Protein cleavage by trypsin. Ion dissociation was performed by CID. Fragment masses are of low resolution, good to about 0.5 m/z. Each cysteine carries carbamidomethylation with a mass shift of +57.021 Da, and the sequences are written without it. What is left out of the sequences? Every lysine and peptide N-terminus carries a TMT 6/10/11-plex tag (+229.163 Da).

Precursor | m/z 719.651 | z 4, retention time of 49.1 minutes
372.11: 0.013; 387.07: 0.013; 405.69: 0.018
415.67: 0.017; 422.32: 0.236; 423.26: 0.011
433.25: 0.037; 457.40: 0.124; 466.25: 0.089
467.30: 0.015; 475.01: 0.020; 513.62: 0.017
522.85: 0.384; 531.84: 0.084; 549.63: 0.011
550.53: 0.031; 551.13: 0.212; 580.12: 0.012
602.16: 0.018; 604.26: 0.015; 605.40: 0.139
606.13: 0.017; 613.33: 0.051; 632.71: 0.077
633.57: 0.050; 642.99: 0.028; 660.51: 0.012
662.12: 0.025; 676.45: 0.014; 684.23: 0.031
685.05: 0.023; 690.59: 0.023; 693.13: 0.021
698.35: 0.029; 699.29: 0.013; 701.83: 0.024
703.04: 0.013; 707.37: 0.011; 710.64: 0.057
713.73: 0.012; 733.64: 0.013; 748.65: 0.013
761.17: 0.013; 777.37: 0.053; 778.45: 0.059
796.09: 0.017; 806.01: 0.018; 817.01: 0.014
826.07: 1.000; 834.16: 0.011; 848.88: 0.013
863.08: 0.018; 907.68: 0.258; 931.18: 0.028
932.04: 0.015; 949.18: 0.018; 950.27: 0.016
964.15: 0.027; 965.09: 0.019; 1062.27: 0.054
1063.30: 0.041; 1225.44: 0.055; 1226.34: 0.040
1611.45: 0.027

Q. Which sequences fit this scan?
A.
1. SPPSYSTLYPSSDPKPSHLK	99%

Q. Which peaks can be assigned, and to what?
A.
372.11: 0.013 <unassigned>; 387.07: 0.013 <unassigned>; 405.69: 0.018 <unassigned>
415.67: 0.017 <unassigned>; 422.32: 0.236 <unassigned>; 423.26: 0.011 <unassigned>
433.25: 0.037 <unassigned>; 457.40: 0.124 <unassigned>; 466.25: 0.089 <b7-H2O 2+>
467.30: 0.015 <unassigned>; 475.01: 0.020 <unassigned>; 513.62: 0.017 <unassigned>
522.85: 0.384 <b8-H2O 2+>; 531.84: 0.084 <b8 2+>; 549.63: 0.011 <unassigned>
550.53: 0.031 <unassigned>; 551.13: 0.212 <y11 3+>; 580.12: 0.012 <unassigned>
602.16: 0.018 <unassigned>; 604.26: 0.015 <unassigned>; 605.40: 0.139 <y12 3+>
606.13: 0.017 <unassigned>; 613.33: 0.051 <b9 2+>; 632.71: 0.077 <unassigned>
633.57: 0.050 <unassigned>; 642.99: 0.028 <unassigned>; 660.51: 0.012 <unassigned>
662.12: 0.025 <b10 2+>; 676.45: 0.014 <unassigned>; 684.23: 0.031 <unassigned>
685.05: 0.023 <unassigned>; 690.59: 0.023 <y8 2+>; 693.13: 0.021 <unassigned>
698.35: 0.029 <unassigned>; 699.29: 0.013 <unassigned>; 701.83: 0.024 <unassigned>
703.04: 0.013 <unassigned>; 707.37: 0.011 <unassigned>; 710.64: 0.057 <unassigned>
713.73: 0.012 <unassigned>; 733.64: 0.013 <unassigned>; 748.65: 0.013 <unassigned>
761.17: 0.013 <unassigned>; 777.37: 0.053 <y10 2+>; 778.45: 0.059 <unassigned>
796.09: 0.017 <unassigned>; 806.01: 0.018 <unassigned>; 817.01: 0.014 <unassigned>
826.07: 1.000 <y11 2+>; 834.16: 0.011 <unassigned>; 848.88: 0.013 <unassigned>
863.08: 0.018 <unassigned>; 907.68: 0.258 <y12 2+>; 931.18: 0.028 <unassigned>
932.04: 0.015 <unassigned>; 949.18: 0.018 <unassigned>; 950.27: 0.016 <unassigned>
964.15: 0.027 <y13 2+>; 965.09: 0.019 <unassigned>; 1062.27: 0.054 <unassigned>
1063.30: 0.041 <unassigned>; 1225.44: 0.055 <b9>; 1226.34: 0.040 <b9 iso1>
1611.45: 0.027 <unassigned>